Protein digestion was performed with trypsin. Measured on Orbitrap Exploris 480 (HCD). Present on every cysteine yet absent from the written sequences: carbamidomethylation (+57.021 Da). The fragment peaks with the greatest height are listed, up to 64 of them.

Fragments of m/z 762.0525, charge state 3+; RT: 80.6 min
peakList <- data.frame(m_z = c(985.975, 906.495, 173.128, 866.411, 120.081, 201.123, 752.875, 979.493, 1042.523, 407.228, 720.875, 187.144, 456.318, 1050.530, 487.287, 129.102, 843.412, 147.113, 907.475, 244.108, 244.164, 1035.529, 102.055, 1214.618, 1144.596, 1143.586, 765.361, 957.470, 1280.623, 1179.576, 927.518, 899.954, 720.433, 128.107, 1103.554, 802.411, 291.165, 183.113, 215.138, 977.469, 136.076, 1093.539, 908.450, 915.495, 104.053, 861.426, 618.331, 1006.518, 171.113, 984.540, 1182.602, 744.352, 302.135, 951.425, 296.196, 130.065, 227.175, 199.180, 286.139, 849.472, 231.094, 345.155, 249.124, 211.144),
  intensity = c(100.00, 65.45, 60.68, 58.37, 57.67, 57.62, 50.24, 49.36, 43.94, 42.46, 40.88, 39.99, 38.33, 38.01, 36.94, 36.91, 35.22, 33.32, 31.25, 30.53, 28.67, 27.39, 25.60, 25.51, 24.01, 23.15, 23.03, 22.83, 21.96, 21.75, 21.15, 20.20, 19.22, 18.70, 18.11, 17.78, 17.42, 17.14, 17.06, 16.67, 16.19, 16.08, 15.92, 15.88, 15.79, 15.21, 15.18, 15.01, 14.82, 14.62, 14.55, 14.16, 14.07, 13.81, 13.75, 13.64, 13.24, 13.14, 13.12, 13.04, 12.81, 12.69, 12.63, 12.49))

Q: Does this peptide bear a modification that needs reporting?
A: No, there is none to report.

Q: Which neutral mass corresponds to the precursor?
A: Neutral mass: 2283.136 Da; formula: (m/z − 1.00728) × 3.

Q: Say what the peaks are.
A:
y1 +K: 147.113
y3 +PY: 407.228
y9: 1006.518
y10 +H: 1143.586
y11 +A: 1214.618
y16++: 899.954
y18++ +GD: 985.975
y19++ +I: 1042.523
b2 +VT: 201.123
b8: 843.412
b9 +N: 957.470
y1-H2O: 129.102
y18-NH3++: 977.469
b2-H2O: 183.113
b3-H2O: 296.196
b19-NH3++: 979.493
a2: 173.128
IGD internal: 286.139
imm. E: 102.055
imm. Y: 136.076
y10 isotope: 1144.596

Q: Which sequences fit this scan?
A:
- VTIGDIDENIAHVEVNGTPYK (confidence 99%)
Likely interfering peptide: STVNTKETIEFEGETYPLVK/3 at m/z 762.39, with y4 456.318, y6 720.433, y7 849.472, y8 906.495, b10 1103.554, y10 1182.602